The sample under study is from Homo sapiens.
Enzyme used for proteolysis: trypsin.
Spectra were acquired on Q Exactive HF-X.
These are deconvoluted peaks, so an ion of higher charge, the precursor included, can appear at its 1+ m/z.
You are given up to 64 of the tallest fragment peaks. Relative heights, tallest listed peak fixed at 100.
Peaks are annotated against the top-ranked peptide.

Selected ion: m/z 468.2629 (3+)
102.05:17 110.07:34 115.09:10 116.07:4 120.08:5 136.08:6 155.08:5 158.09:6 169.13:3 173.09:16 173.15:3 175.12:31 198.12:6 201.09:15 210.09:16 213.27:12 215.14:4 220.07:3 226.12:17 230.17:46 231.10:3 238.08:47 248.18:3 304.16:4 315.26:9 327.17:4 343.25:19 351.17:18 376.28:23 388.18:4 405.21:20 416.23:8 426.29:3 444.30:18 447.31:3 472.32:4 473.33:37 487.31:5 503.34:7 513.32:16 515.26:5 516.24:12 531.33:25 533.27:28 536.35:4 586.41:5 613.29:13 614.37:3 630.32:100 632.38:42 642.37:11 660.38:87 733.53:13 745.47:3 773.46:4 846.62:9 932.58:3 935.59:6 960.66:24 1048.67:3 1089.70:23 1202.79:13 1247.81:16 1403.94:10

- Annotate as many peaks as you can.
  175.12 y1 +R, 304.16 y2 +E, 405.21 y3 +T, 533.27 y4 +Q, 630.32 y5 +P, 343.25 b1 +(+229.16)-I, 444.30 b2 +T, 531.33 b3 +S, 660.38 b4 +E, 773.46 b5 +I, 158.09 y1-NH3, 388.18 y3-NH3, 515.26 y4-H2O, 516.24 y4-NH3, 613.29 y5-NH3, 426.29 b2-H2O, 513.32 b3-H2O, 642.37 b4-H2O, 315.26 a1, 503.34 a3, 632.38 a4, 745.47 a5, 198.12 PQ-CO internal, 226.12 PQ internal, 231.10 TE internal, 327.17 PQT internal, 102.05 E immonium, 230.17 tag ion

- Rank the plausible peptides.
  (+229.16)-ITSEIPQTER
Confidence: 99%
Runners-up: none found

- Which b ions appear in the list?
  b1, b2, b3, b4 and b5.